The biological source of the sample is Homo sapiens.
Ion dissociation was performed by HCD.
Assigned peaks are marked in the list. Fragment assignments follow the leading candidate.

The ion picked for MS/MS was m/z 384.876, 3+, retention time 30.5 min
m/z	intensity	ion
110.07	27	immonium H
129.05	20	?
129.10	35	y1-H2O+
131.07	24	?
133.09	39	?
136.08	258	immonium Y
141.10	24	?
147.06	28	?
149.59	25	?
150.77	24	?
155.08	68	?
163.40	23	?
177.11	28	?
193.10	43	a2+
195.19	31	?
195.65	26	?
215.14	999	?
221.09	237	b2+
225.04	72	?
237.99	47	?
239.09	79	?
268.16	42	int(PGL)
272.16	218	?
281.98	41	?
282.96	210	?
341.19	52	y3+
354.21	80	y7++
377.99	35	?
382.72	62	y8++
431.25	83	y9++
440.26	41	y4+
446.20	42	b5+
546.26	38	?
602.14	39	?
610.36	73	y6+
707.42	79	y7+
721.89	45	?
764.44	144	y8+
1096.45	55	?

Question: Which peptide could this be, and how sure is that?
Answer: YGAPGPGLVHGK (near certain)

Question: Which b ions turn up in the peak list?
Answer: b2 and b5.

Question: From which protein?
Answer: Hepatocyte nuclear factor 3-gamma (FOXA3, P55318), residues 92 to 103.